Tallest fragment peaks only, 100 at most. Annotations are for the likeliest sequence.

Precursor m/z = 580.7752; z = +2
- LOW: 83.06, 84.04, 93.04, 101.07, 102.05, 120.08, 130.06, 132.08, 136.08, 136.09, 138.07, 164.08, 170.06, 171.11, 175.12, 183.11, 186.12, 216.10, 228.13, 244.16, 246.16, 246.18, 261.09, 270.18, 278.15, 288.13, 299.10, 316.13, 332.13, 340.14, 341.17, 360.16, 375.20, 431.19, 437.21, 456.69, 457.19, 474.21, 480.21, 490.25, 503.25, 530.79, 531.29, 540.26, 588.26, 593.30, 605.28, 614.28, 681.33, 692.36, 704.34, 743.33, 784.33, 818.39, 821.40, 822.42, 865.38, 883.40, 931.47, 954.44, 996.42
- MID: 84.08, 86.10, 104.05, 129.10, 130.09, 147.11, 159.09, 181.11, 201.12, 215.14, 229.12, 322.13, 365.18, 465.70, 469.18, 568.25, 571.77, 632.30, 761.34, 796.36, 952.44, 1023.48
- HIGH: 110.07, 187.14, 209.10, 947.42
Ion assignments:
| m/z | ion |
|---|---|
| 84.04 | imm. E-H2O |
| 84.08 | imm. K-NH3 |
| 86.10 | imm. L/I |
| 102.05 | imm. E |
| 104.05 | imm. M |
| 110.07 | imm. H |
| 129.10 | y1-H2O |
| 130.09 | y1-NH3 |
| 147.11 | y1 |
| 181.11 | a2 |
| 201.12 | int(EV-CO) |
| 209.10 | b2 |
| 229.12 | int(EV) |
| 261.09 | int(ME) |
| 278.15 | y2 |
| 322.13 | b3-H2O |
| 332.13 | int(AME) |
| 340.14 | b3 |
| 341.17 | b6++ |
| 360.16 | int(MEV) |
| 365.18 | y3 |
| 431.19 | int(AMEV) |
| 469.18 | b4 |
| 480.21 | y4 |
| 540.26 | a5 |
| 568.25 | b5 |
| 571.77 | precursor-H2O++ |
| 593.30 | y5 |
| 681.33 | b6 |
| 692.36 | y6 |
| 796.36 | b7 |
| 821.40 | y7 |
| 865.38 | b8-H2O |
| 883.40 | b8 |
| 952.44 | y8 |
| 996.42 | b9-H2O |
| 1023.48 | y9 |
Candidate: HAMEVLDSMK - almost certain
Precursor mass error: -0.6 ppm
Precursor neutral mass: 1159.536 Da
Order not fixed by the main ion series: none
Likely interfering peptide: TLWEEQEAR (2+), giving y1 175.12, b2 215.14, y2 246.16, y3 375.20, y4 503.25, y5 632.30, y6 761.34, y7 947.42

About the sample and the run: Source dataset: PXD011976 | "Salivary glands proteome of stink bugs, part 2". Sample origin: Nezara viridula. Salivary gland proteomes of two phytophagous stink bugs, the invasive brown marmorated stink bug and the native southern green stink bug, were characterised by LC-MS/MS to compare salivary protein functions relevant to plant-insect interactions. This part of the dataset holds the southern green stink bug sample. Recorded for this sample: material: salivary glands; sex and stage: mature female; extract: soluble protein extract, trypsin digest. The protease used was trypsin. Spectrometer: Q Exactive Plus.